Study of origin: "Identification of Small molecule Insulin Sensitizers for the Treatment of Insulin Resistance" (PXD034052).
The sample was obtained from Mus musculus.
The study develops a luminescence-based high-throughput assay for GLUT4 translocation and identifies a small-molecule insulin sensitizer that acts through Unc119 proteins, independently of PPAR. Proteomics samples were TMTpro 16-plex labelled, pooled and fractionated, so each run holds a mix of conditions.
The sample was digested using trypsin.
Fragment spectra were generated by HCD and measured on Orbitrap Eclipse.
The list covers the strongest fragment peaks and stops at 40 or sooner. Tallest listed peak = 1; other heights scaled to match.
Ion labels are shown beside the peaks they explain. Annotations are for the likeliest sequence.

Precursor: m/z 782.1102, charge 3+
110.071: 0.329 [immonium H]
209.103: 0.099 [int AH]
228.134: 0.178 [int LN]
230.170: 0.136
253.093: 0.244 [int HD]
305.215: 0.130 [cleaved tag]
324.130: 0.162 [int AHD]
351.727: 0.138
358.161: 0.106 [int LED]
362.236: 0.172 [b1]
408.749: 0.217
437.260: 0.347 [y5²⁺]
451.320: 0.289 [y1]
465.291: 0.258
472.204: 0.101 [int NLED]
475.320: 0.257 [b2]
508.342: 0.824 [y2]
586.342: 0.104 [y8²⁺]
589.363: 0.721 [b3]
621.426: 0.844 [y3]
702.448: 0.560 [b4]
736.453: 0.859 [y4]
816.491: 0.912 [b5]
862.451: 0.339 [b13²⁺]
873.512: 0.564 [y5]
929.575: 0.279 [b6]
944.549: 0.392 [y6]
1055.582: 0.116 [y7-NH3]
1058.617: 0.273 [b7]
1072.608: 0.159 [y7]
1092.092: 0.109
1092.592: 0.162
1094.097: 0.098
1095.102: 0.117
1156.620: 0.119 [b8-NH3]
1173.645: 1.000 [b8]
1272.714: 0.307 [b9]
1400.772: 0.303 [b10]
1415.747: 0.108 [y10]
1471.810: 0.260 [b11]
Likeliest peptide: (tmtpro)-GLNLNLEDVQAHDLGK(tmtpro)
Est. probability: 99%
Molecular formula: C90[13C]14H172N24[15N]4O32
Theoretical neutral mass: 2343.3044 Da
Precursor mass error: +1.9 ppm
Intensity explained: 90%
Cleavages seen: 15 of 15
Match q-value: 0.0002
Organism: Mus musculus
Precursor neutral mass: 2343.309 Da
Order not shown by the fragments: none